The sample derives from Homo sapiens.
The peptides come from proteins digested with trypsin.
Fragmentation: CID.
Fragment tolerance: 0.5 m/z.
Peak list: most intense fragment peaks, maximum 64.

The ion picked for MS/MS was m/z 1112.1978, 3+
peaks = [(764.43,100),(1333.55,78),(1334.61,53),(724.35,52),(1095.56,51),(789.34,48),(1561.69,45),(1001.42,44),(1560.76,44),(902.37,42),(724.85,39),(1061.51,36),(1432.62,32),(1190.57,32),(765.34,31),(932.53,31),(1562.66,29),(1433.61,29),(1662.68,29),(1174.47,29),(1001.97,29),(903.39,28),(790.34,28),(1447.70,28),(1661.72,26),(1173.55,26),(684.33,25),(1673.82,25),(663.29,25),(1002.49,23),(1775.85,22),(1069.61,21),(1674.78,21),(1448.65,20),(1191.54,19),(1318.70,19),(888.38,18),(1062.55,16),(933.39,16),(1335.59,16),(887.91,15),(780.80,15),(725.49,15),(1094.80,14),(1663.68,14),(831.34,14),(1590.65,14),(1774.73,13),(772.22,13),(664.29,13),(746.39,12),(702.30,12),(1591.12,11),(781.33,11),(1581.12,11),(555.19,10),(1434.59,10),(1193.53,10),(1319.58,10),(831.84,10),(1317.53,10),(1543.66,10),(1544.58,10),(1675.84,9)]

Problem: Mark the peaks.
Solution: 702.30 [y5], 789.34 [y6 +S], 902.37 [y7 +L], 1001.42 [y8 +V], 1173.55 [y10 +GD], 1333.55 [y11 +C[+57.0215]], 1432.62 [y12 +V], 780.80 [y13++ +Q], 1661.72 [y14 +T], 831.34 [y14++], 1774.73 [y15 +L], 663.29 [b4], 764.43 [b5 +T], 932.53 [b7 +PA], 1061.51 [b8 +E], 1190.57 [b9 +E], 1318.70 [b10 +Q], 1447.70 [b11 +E], 724.35 [b11++], 1673.82 [b13 +LL], 1001.97 [b16++ +TQV], 1581.12 [b26++], 684.33 [y5-H2O], 746.39 [b5-H2O], 887.91 [y15++ or b14++], 1543.66 [y13-NH3 or b12-NH3], 1560.76 [b12 or y13], 664.29 [b4 iso1], 765.34 [b5 iso1], 790.34 [y6 iso1], 903.39 [y7 iso1], 933.39 [b7 iso1], 1062.55 [b8 iso1], 1191.54 [b9 iso1], 1319.58 [b10 iso1], 1334.61 [y11 iso1], 1433.61 [y12 iso1], 1448.65 [b11 iso1], 1662.68 [y14 iso1], 1674.78 [b13 iso1]

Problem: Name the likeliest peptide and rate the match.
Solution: [+304.2071]-ASAETPAEEQELLTQVC[+57.0215]GDVLSTC[+57.0215]EHR
Assignment confidence: 0.99
Competing matches: none

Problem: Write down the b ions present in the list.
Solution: b4, b5, b7, b8, b9, b10, b11, b13, b16 and b26.